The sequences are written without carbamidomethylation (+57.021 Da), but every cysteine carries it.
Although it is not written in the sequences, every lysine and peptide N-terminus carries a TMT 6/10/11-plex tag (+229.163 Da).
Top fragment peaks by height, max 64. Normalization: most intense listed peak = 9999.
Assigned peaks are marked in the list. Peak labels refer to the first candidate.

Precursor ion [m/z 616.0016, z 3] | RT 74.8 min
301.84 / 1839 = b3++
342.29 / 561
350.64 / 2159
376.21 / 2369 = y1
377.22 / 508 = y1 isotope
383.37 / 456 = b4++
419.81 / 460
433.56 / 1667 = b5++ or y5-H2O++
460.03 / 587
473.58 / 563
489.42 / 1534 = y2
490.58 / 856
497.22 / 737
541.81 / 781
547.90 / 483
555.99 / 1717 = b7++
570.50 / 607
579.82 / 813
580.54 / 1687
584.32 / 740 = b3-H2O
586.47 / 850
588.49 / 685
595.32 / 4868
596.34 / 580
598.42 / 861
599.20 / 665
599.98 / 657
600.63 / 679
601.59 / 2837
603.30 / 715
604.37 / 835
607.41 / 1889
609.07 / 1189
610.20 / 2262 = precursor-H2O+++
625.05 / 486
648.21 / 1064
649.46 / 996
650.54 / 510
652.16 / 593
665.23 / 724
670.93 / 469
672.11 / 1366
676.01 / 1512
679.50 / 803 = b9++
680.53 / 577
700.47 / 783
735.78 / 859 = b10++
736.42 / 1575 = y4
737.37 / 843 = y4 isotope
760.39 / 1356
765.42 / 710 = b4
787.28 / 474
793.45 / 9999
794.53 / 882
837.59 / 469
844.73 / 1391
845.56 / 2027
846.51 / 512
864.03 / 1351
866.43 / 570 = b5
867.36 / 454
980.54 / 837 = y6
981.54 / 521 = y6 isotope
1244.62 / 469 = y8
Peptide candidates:
1. RTDYTPFSCLK: firm, 99%
Modifications: only the fixed ones
Formula: C77[13C]8H134N18[15N]2O23S
Calculated mass: 1844.9861 Da
Error: -1.7 ppm
Source protein: DNA primase large subunit (PRIM2, P49643)
Residues the ladder does not order: R1-D3, P6-F7, S8-C9

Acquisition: The sample originates from Homo sapiens. Recorded for this sample: fraction: 18. Protein cleavage by trypsin. The fragmentation method was CID, and the measurements were made on Orbitrap Fusion Lumos. Fragment m/z values are accurate only to about 0.5.